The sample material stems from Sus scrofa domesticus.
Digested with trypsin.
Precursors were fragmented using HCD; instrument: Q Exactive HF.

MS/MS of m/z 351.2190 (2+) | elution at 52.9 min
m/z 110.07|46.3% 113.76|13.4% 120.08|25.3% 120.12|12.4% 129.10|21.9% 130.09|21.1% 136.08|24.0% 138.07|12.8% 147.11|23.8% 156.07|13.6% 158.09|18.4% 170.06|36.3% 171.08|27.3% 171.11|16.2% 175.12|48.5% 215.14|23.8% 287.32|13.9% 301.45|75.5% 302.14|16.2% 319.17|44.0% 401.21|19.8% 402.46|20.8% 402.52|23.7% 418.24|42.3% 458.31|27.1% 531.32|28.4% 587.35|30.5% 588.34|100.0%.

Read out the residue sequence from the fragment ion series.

From precursor m/z 351.2190 and charge 2+, the neutral mass comes to 700.423 Da.

The y-ion series, read from the C-terminus, with a start of 19.018 (water plus a proton):
y1 175.12: +156.10 = R
y3 319.17: +144.05 = a gap that fits G + S (order open)
y4 418.24: +99.07 = V
y5 531.32: +113.08 = L/I
y6 588.34: +57.02 = G
MH+ exceeds the last y ion by 113.09, corresponding to L/I

Together the steps give LGLV<144.05>R, with each open stretch written as its mass. I and L are not distinguished.

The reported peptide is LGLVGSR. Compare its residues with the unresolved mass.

The gap of 144.05 is GS, calculated 144.053.
Calculated mass 700.423 Da; observed 700.423 Da.

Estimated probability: 0.95
Ions assigned: 158.09 [y1-NH3], 171.11 [b2], 175.12 [y1], 302.14 [y3-NH3], 319.17 [y3], 401.21 [y4-NH3], 418.24 [y4], 531.32 [y5], 588.34 [y6]